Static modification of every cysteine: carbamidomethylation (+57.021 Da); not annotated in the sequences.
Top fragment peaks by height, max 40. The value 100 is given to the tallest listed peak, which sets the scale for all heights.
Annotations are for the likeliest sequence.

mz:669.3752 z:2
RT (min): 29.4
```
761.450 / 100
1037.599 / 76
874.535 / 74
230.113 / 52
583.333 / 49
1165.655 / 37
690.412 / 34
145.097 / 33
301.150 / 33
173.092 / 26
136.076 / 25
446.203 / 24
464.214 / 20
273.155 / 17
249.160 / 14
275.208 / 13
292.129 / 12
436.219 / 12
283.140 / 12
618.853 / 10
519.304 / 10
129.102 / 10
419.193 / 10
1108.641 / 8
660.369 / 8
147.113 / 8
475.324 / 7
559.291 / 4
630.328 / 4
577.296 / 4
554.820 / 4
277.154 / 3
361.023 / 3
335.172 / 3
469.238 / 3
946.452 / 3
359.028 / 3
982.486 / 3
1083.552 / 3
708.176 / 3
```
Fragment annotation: 147.113 y1; 275.208 y2; 475.324 y4; 690.412 y6; 761.450 y7; 874.535 y8; 1037.599 y9; 519.304 y9++; 1108.641 y10; 554.820 y10++; 1165.655 y11; 583.333 y11++; 618.853 y12++; 173.092 b2; 230.113 b3; 301.150 b4; 464.214 b5; 577.296 b6; 129.102 y1-H2O; 283.140 b4-H2O; 446.203 b5-H2O; 559.291 b6-H2O; 630.328 b7-H2O; 145.097 a2; 273.155 a4; 436.219 a5; 660.369 prec-H2O++; 249.160 int(YI-CO); 277.154 int(YI); 292.129 int(GAY); 136.076 immonium Y
Best candidate: TAGAYIASQTVKK, 0.99
Modified residues: none | Chemical formula: C59H100N16O19 | Precursor mass error: +0.6 ppm | Bonds covered: 10 of 12 | Protein: Proteasome subunit beta type-5 (PSMB5, P28074) | Residues: 80-92 | Taxon: Homo sapiens | Order not shown by the fragments: S8-Q9, T10-V11

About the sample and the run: Taxonomy: Homo sapiens. The fragments were produced by HCD.